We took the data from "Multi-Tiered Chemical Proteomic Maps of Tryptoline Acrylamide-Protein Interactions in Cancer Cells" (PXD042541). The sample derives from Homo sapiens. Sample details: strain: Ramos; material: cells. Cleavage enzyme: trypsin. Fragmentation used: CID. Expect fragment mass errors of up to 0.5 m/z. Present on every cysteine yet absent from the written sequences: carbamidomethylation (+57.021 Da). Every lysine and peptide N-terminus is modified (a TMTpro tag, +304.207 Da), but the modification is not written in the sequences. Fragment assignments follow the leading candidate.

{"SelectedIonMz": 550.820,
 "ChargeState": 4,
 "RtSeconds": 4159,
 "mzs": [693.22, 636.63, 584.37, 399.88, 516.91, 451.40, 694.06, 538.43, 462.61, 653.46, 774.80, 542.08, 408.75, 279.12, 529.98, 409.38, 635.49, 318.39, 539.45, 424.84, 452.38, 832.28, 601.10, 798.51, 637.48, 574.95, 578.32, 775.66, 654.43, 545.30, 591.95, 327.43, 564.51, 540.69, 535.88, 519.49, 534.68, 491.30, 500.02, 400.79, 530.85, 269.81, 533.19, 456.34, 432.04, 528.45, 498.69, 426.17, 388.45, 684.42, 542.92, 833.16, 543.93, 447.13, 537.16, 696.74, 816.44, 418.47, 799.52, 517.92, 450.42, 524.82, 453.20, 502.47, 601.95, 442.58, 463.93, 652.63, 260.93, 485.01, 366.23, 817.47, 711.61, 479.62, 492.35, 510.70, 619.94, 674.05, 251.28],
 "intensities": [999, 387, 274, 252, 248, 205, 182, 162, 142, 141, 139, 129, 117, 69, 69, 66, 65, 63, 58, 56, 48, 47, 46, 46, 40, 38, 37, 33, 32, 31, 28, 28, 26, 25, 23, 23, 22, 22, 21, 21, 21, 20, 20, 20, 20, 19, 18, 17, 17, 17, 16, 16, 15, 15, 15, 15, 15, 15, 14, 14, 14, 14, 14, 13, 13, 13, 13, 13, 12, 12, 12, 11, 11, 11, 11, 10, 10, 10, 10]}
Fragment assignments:
451.40,y1 +K
538.43,y2 +S
653.46,y3 +D
408.75,y4++ +Y
601.10,b8++
636.63,b9++ +A
693.22,b10++ +I
774.80,b11++ +Y
635.49,y3-H2O
798.51,y4-H2O
452.38,y1 M+1
539.45,y2 M+1
654.43,y3 M+1
799.52,y4-H2O M+1
Best hit: RLEPVVSDAIYDSK
Confidence: 99%
Other possibilities: n/a
Modifications: only the fixed ones | Calculated mass: 2199.2396 Da | Bond coverage: 6 of 13 | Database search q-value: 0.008 | Protein match: Nuclear factor NF-kappa-B p105 subunit (NFKB1, P19838) | Taxon: Homo sapiens